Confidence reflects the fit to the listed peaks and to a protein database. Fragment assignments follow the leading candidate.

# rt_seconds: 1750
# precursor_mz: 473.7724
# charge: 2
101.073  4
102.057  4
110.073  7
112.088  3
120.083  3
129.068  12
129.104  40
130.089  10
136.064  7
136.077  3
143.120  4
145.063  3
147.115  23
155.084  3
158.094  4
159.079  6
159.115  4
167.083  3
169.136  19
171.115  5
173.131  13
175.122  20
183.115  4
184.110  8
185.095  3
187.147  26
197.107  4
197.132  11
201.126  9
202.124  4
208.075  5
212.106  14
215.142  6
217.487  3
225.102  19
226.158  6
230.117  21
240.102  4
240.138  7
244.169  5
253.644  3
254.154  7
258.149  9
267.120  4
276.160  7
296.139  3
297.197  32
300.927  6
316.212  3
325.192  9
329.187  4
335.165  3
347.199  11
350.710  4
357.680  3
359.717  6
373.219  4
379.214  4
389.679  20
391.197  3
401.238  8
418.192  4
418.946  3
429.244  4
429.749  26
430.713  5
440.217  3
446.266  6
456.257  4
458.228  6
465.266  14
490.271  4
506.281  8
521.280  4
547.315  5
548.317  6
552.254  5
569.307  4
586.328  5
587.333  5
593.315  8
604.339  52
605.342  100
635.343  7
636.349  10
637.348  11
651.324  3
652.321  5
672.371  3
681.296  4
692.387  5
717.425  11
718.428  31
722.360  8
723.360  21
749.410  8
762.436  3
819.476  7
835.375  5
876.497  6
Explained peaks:
y6 604.339
y1-H2O 129.104
y1 147.115
b3 230.117
b3-H2O 212.106
b2 129.068
y3 347.199
y7 717.425
y1-NH3 130.089
y2-H2O 258.149
b4-H2O 325.192
y2 276.160
y4 446.266
y5 547.315
y6-H2O 586.328
a2 101.073
y9-H2O(2+) 429.244
y3-H2O 329.187
immonium E 102.057
a3 202.124
Leading candidate: AGTIGTVAEK [99%]
PTMs: none | Elemental formula: C40H71N11O15 | Calculated mass: 945.5131 Da | Precursor error: +18.1 ppm | Backbone bonds with an ion: 8 of 9 | Protein: DNA polymerase III PolC-type (polC, A0A1D2JQL0) | Residues: 997-1006 | Neutral mass: 945.530 Da | Order taken from the database: A1-G2

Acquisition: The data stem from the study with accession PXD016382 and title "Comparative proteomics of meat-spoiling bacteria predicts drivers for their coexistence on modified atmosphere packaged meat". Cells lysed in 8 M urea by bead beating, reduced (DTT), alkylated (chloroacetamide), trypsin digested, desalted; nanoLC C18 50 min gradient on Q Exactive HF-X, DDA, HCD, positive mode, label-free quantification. Conditions of this sample: material: bacterial cells; medium: meat simulation medium; time: exponential growth phase. Proteins were proteolysed with trypsin. Recorded with HCD fragmentation (instrument: Q Exactive HF-X).